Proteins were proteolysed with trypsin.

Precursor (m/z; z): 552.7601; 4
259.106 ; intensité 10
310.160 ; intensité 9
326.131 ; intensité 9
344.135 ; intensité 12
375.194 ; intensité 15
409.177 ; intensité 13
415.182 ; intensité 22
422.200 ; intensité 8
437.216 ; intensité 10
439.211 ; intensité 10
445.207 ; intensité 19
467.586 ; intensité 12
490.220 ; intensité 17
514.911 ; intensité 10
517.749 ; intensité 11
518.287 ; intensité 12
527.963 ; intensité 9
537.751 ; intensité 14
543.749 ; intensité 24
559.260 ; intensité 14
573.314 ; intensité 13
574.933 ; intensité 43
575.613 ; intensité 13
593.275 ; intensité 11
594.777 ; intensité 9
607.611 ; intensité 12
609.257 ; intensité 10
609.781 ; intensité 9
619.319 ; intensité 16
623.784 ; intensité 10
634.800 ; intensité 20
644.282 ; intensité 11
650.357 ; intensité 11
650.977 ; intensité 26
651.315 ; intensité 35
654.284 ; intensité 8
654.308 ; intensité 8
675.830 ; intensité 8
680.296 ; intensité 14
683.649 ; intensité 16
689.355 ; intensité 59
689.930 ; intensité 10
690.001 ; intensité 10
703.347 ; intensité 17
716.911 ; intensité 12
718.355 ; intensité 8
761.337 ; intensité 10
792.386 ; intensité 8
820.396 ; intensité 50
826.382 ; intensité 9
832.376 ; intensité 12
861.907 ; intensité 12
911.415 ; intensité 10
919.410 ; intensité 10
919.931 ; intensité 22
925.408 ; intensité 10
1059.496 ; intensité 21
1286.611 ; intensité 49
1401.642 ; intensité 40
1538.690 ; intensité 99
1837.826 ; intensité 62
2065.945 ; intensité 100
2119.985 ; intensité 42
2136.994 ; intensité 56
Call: AADLDAIHDTVHEMAKDEAR
Estimated probability: 99%
Next best: nothing close
Chemical formula: C91H146N28O34S | Error: -7.4 ppm | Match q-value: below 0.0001 | Stretches of unproven order: H12-E13, A15-K16, E18-R20
Interpreted peaks: 375.194 is y3 +EAR, 490.220 is y4 +D, 689.355 is y6 +AK, 820.396 is y7 +M, 543.749 is y9^2 +HE, 593.275 is y10^2 +V, 1286.611 is y11 +T, 1401.642 is y12 +D, 1538.690 is y13 +H, 826.382 is y14^2 +I, 861.907 is y15^2 +A, 574.933 is y15^3, 1837.826 is y16 +D, 919.410 is y16^2, 650.977 is y17^3 +L, 2065.945 is y18 +D, 2136.994 is y19 +A, 634.800 is y11-18^2, 761.337 is y13-17^2, 2119.985 is y19-17, 415.182 is int(ADLD), 651.315 is y17^3 13C